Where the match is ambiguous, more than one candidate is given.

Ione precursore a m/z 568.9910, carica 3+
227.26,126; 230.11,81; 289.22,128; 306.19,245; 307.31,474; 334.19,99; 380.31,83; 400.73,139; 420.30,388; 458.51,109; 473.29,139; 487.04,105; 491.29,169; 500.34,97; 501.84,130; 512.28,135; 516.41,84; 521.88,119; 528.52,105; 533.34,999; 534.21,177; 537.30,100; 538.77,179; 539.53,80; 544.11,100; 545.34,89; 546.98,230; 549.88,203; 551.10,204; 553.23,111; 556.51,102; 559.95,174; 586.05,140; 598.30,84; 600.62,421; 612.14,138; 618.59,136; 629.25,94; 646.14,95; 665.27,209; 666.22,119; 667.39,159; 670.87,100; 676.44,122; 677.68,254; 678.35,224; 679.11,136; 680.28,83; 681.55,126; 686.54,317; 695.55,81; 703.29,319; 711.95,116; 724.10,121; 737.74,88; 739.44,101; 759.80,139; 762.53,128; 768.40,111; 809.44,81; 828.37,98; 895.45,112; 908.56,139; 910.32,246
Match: WFQQK(+6.02)YDGIILPGK(+6.02)
Probability: 0.99
PTMs: a heavy SILAC label on K5 and a heavy SILAC label on K14
Formula: C70[13C]12H121N19O20
Precursor mass error: +4.3 ppm
Bond coverage: 6 of 13
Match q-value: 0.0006
Source protein: Large ribosomal subunit protein uL5 (Rpl11, Q9CXW4)
Organism: Mus musculus
Residues the ladder does not order: W1-F2, Q3-K5, Y6-D7, G8-I9, P12-K14
Peaks accounted for: {"y3-H2O": 289.22, "a2": 306.19, "y3": 307.31, "b2": 334.19, "y4": 420.30, "y9^2": 491.29, "b7^2": 501.84, "y5": 533.34, "y5 isotope": 534.21, "y12^2": 686.54, "y7": 703.29}

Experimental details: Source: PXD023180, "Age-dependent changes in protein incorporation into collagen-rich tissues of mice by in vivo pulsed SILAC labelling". The biological source of the sample is Mus musculus. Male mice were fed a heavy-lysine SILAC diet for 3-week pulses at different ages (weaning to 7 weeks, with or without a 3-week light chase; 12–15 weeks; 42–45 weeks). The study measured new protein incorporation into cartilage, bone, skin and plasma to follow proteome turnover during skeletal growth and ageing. Conditions of this sample: treatment: pulsed SILAC heavy lysine diet. Peptides were generated by digestion with trypsin. Fragmentation by CID. Fragments were measured at unit resolution, so match them within 0.5 m/z.